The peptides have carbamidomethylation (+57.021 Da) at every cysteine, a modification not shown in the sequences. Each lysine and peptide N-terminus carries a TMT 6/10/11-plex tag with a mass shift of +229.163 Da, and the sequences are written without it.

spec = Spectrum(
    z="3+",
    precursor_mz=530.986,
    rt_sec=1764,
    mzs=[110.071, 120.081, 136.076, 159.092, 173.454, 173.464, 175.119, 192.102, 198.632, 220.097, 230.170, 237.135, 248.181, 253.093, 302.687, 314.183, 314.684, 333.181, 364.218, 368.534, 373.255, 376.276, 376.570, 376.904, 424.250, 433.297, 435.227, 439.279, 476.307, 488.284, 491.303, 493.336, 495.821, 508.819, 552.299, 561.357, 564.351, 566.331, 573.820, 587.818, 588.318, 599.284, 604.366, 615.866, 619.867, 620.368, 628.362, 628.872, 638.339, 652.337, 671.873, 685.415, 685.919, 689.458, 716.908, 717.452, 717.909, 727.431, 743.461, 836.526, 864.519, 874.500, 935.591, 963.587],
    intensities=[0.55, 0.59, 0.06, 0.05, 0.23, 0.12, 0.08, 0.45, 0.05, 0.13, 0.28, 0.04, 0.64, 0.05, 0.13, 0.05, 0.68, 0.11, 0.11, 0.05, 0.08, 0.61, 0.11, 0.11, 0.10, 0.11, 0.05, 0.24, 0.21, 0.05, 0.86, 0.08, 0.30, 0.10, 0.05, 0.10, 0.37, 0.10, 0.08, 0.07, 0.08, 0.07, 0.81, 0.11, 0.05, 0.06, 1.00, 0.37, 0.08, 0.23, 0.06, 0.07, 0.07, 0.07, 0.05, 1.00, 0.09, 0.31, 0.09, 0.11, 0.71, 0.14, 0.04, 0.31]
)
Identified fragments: 110.071 [imm. H], 120.081 [imm. F], 230.170 [tag ion], 237.135 [internal VH], 253.093 [internal HD], 314.684 [y(3)^2+], 364.218 [y(4)^2+], 376.276 [y(1)], 476.307 [b(2)], 488.284 [internal VQLF], 491.303 [y(2)], 604.366 [b(3)], 628.362 [y(3)], 689.458 [a(4)], 717.452 [b(4)], 727.431 [y(4)], 836.526 [a(5)], 864.519 [b(5)], 874.500 [y(5)], 935.591 [a(6)], 963.587 [b(6)]
Ranking:
#1 FVQLFVHDK (confidence 99%)
Modifications: only the fixed ones
Elemental formula: C71[13C]8H121N15[15N]2O17
Calculated monoisotopic mass: 1589.9335 Da
Backbone bonds with an ion: 7 of 8
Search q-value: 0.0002
Neutral mass: 1589.936 Da

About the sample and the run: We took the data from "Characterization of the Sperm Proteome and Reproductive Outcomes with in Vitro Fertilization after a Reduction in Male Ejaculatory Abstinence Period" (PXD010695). Sample: Homo sapiens. Experimental condition: material: sperm from semen; clinical group: normal. Protein cleavage by trypsin. MS instrument: Orbitrap Fusion | fragmentation: HCD.